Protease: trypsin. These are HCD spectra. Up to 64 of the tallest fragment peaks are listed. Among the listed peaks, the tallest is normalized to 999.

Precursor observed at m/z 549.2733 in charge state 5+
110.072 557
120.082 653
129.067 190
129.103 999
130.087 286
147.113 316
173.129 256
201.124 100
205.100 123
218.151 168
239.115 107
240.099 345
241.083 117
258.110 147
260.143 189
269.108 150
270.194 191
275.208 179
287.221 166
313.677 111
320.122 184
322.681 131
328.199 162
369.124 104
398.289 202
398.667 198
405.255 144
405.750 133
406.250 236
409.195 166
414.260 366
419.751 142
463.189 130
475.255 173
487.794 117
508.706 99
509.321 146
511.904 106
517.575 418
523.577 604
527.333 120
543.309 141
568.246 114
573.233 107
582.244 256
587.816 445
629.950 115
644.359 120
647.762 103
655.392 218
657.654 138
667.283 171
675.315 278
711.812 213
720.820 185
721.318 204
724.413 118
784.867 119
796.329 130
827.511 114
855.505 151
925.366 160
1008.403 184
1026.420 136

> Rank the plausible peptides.
  RLKEQSIFGDHRDEEEETHMKK	0.99

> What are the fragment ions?
110.072 [immonium H], 120.082 [immonium F], 129.103 [y1-H2O], 130.087 [y1-NH3], 147.113 [y1], 270.194 [b2], 275.208 [y2], 313.677 [y5-H2O++], 322.681 [y5++], 328.199 [b5++], 398.289 [b3], 406.250 [y3], 409.195 [int DHR], 509.321 [b4-H2O], 523.577 [y12+++], 527.333 [b4], 543.309 [y4], 587.816 [b10++], 629.950 [y15+++], 644.359 [y5], 655.392 [b5], 724.413 [b6-H2O], 784.867 [y12++], 827.511 [a7], 855.505 [b7]

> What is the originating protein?
Drebrin (DBN1, Q16643), residues 250 to 271.

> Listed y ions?
y1, y2, y3, y4, y5, y12 and y15.